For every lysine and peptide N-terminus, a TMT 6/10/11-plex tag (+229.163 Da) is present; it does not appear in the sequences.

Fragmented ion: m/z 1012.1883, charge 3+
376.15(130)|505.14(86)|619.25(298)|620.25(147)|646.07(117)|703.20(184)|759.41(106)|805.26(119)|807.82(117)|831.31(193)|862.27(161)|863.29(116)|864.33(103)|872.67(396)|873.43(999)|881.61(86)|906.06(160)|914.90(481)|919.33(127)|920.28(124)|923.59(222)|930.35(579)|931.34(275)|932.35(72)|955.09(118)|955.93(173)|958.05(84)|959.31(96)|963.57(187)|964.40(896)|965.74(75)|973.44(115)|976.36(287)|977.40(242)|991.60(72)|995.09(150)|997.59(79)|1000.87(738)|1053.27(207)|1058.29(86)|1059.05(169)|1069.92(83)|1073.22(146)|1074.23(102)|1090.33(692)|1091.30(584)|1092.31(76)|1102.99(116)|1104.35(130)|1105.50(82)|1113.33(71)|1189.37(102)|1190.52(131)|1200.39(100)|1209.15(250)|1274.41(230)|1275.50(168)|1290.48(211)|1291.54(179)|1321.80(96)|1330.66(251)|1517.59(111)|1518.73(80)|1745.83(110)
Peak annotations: 376.15: y1, 505.14: y2, 619.25: y3, 620.25: y3 13C, 703.20: b5, 759.41: y12^2 or b13^2, 805.26: y4, 831.31: b6, 862.27: y5, 873.43: b15^2, 914.90: b16-H2O^2 or b16-NH3^2, 919.33: y6, 923.59: b16^2, 930.35: b7, 931.34: b7 13C, 959.31: y7-NH3, 964.40: b17-H2O^2, 965.74: y16^2, 973.44: b17^2, 976.36: y7, 1000.87: y17-H2O^2 or y17-NH3^2, 1053.27: y18^2, 1058.29: b19^2, 1090.33: y8, 1091.30: y8 13C, 1102.99: y19^2, 1104.35: b9, 1105.50: b9 13C, 1189.37: y9, 1274.41: b11, 1275.50: b11 13C, 1290.48: y10, 1291.54: y10 13C, 1517.59: y12 or b13
Suggested sequence: GDSTLQVSSGLNENLTVNGGGWNEK
Confidence: firm
PTMs: only the fixed ones; Chemical formula: C123[13C]8H210N34[15N]2O46; Calculated mass: 3033.5409 Da; Bonds covered: 15 of 24; From protein: Protein LYRIC (MTDH, Q86UE4); Position in protein: 265-289; Species: Homo sapiens; Order taken from the database: G1-L5, G10-L11, N12-L15

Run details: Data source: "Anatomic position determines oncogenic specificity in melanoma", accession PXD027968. Sample source (organism): Homo sapiens. Recorded for this sample: strain: WM3918; material: melanoma cells; genotype: CRKL overexpression; extract: anti-V5 immunoprecipitation; multiplexed groups: V5-tagged CRKL bait (6 replicates) and untagged CRKL control (5 replicates). Proteolysis: trypsin. Tandem mass spectra were obtained on Orbitrap Fusion Lumos by means of CID fragmentation. Low-resolution MS/MS; allow 0.5 m/z on fragment masses.